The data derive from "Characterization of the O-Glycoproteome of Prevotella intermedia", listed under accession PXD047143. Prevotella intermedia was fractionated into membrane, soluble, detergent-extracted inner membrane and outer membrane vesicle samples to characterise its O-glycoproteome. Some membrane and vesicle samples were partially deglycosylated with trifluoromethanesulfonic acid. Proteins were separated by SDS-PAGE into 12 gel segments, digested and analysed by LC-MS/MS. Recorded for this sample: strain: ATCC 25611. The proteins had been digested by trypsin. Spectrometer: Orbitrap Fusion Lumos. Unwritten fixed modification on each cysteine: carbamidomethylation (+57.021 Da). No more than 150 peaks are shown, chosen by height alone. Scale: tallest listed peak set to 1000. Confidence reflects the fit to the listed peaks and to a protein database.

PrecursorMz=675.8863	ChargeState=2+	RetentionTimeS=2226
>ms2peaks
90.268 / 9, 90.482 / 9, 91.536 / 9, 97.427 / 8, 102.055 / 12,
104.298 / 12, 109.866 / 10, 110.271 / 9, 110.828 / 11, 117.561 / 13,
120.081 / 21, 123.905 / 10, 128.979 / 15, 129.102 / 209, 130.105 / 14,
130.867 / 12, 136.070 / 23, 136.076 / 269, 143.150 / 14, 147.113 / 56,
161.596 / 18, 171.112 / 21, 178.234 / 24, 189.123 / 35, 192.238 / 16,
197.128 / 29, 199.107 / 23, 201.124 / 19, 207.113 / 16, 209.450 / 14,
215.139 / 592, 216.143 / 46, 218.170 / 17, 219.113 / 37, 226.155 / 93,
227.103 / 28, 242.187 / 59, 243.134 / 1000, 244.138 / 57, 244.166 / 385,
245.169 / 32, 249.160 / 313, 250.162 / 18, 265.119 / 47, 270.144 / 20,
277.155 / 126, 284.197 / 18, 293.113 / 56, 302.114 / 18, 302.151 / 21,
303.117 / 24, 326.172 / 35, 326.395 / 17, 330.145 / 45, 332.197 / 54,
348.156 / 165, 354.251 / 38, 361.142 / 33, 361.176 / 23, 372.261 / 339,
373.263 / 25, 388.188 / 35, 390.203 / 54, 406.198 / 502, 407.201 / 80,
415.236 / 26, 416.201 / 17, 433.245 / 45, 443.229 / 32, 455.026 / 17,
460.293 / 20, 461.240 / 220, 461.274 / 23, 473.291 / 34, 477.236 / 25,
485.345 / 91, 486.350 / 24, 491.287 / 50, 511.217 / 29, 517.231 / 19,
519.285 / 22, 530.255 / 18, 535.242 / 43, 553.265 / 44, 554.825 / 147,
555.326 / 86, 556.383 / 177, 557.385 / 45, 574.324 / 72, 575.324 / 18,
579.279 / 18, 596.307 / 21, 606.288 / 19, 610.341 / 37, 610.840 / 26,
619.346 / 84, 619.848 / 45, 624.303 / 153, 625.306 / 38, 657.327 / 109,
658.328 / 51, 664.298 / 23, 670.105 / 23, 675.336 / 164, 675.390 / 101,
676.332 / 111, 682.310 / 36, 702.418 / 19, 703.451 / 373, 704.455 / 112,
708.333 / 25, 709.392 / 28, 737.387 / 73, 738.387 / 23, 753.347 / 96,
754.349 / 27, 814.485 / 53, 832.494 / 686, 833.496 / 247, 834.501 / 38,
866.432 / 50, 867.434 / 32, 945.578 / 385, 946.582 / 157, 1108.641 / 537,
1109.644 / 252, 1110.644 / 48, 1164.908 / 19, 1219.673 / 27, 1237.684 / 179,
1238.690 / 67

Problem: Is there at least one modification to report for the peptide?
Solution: Modifications to report: none.

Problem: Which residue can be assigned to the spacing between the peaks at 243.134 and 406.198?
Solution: The step is 163.064; tyrosine (Y) has residue mass 163.063 and matches it.

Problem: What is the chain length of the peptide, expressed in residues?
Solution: Residue count: 11.

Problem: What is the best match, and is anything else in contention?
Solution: IEYIEFAIKPK
Certainty: 0.99
Alternative assignments: none in contention

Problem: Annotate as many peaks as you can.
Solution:
- 243.134: b2
- 832.494: y7
- 215.139: a2
- 1108.641: y9
- 406.198: b3
- 244.166: y2
- 945.578: y8
- 703.451: y6
- 372.261: y3
- 249.160: internal-YI-CO
- 136.076: Y immonium
- 1109.644: y9 13C
- 833.496: y7 13C
- 461.240: internal-IEFA
- 129.102: y1-H2O
- 1237.684: y10
- 556.383: y5
- 348.156: internal-EFA
- 946.582: y8 13C
- 554.825: y9++
- 277.155: internal-YI
- 704.455: y6 13C
- 226.155: y2-H2O
- 485.345: y4
- 555.326: y9++ 13C
- 619.346: y10++
- 407.201: b3 13C
- 1238.690: y10 13C
- 242.187: internal-IK
- 244.138: b2 13C
- 147.113: y1
- 293.113: internal-EY
- 390.203: internal-IEF
- 332.197: internal-FAI
- 814.485: y7-H2O
- 491.287: a4
- 866.432: b7
- 1110.644: y9 13C2
- 265.119: internal-EY-CO
- 216.143: a2 13C
- 619.848: y10++ 13C
- 557.385: y5 13C
- 330.145: internal-EFA-H2O
- 553.265: internal-YIEF
- 535.242: internal-EYIE
- 834.501: y7 13C2
- 354.251: y3-H2O
- 219.113: internal-FA
- 610.341: y10-H2O++
- 388.188: b3-H2O
- 473.291: y8++
- 867.434: b7 13C
- 245.169: y2 13C
- 1219.673: y10-H2O
- 610.840: y10-H2O++ 13C
- 373.263: y3 13C
- 486.350: y4 13C
- 519.285: b4
- 120.081: F immonium
- 460.293: internal-FAIK
- 250.162: internal-YI-CO 13C
- 130.105: y1-H2O 13C
- 102.055: E immonium

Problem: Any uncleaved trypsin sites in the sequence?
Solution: No missed cleavages.